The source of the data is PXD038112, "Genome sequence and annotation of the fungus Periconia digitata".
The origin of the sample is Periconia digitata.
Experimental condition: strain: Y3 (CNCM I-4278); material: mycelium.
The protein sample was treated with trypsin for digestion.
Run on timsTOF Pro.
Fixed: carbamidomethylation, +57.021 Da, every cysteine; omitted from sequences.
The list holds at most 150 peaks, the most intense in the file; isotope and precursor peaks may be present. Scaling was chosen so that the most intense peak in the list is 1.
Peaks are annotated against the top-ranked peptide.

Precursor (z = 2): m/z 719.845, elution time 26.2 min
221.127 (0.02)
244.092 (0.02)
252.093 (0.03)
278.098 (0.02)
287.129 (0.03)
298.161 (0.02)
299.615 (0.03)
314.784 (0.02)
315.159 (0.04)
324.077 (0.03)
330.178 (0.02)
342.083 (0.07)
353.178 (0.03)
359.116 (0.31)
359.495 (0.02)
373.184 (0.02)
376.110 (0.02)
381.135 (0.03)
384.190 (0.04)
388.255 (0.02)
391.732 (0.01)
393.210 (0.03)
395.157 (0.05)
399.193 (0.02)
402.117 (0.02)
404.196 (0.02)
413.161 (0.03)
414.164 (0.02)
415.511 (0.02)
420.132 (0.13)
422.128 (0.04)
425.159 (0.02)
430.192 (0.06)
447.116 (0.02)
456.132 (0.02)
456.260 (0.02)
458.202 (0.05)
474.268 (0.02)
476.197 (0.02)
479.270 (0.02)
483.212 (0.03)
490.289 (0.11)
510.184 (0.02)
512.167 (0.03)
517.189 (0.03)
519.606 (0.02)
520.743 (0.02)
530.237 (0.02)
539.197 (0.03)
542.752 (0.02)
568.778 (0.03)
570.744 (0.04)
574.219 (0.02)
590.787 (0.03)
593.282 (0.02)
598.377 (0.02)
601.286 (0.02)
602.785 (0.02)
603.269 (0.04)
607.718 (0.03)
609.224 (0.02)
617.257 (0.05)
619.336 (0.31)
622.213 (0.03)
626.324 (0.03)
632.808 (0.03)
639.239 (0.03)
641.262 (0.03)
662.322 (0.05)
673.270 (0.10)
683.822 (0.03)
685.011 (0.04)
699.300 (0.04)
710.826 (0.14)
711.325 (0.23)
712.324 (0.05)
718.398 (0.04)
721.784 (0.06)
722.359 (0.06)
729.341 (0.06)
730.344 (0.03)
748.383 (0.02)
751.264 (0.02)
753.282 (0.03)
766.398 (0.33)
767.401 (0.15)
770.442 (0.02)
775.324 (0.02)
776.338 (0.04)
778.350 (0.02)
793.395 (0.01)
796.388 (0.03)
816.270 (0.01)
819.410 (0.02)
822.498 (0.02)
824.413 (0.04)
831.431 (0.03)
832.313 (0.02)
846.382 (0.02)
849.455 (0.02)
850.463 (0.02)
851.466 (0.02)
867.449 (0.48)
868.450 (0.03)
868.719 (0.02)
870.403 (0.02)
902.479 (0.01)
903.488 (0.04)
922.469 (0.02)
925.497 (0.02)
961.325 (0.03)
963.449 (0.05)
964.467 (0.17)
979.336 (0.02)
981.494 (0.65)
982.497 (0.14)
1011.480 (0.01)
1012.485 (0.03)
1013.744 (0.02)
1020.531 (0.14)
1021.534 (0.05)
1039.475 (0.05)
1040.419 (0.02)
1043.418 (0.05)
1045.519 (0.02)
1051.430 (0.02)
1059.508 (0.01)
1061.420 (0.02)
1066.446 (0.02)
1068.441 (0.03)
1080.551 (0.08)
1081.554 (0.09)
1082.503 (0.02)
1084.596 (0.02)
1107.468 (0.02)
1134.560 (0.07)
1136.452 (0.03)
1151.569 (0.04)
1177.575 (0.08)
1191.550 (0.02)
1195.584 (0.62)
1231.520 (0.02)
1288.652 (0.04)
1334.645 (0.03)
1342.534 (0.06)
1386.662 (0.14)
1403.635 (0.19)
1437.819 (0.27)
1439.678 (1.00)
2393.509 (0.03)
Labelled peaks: 981.494 = y8, 1195.584 = y10, 867.449 = y7, 766.398 = y6, 619.336 = y5, 359.116 = b3, 711.325 = p-17(2+), 964.467 = y8-17, 767.401 = y6 iso1, 710.826 = p-18(2+), 982.497 = y8 iso1, 490.289 = y4, 673.270 = b6, 1081.554 = y9 iso1, 1080.551 = y9, 1177.575 = y10-18, 342.083 = b3-17, 662.322 = y11(2+), 868.450 = y7 iso1, 748.383 = y6-18, 244.092 = b2
Top candidate: DQDVNTFETTIR (0.99)
Modifications: none; Chemical formula: C60H95N17O24; Intensity explained: 44%; Backbone bonds with an ion: 8 of 11; Protein match: alpha-1,2-Mannosidase (PDIGIT_LOCUS15238, A0A9W4XX69); Taxon: Periconia digitata